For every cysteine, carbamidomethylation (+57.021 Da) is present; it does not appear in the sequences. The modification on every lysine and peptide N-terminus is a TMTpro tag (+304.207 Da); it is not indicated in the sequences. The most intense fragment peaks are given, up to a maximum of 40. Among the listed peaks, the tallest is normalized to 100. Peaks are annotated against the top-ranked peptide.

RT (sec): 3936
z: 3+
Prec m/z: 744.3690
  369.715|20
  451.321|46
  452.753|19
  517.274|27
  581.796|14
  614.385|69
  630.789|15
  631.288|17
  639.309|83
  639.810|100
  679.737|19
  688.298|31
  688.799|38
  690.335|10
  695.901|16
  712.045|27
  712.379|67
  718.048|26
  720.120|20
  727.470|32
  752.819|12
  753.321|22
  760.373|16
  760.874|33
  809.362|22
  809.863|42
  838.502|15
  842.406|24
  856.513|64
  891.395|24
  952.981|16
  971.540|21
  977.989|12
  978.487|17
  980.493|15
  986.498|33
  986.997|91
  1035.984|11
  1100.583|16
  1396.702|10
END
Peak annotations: 451.321: y1 +K, 614.385: y2 +Y, 727.470: y3 +L, 856.513: y4 +E, 971.540: y5 +D, 1100.583: y6 +E, 369.715: b3(2+) +YNR, 630.789: b7(2+), 688.298: b8(2+) +D, 752.819: b9(2+) +E, 809.362: b10(2+) +L, 838.502: y4-H2O, 452.753: b5-H3PO4(2+), 517.274: b6-H3PO4(2+), 581.796: b7-H3PO4(2+), 639.309: b8-H3PO4(2+), 760.373: b10-H3PO4(2+), 631.288: b7(2+) iso1, 639.810: b8-H3PO4(2+) iso1, 688.799: b8(2+) iso1, 753.321: b9(2+) iso1, 809.863: b10(2+) iso1
Rank 1: YNRPS[Phospho]EEDELYK (99%)
PTMs: phosphorylation on S5; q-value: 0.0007; Protein: Pre-mRNA-splicing factor 38B, putative (PF3D7_1407300, Q8IM21); Residues: 539-550; Precursor neutral mass: 2230.085 Da; Order not fixed by the main ion series: Y1-R3, P4-E6

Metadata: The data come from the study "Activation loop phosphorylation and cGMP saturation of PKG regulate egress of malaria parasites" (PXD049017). The sample was prepared from Plasmodium falciparum 3D7. Protease: trypsin. Fragment spectra were generated by CID and measured on Orbitrap Eclipse.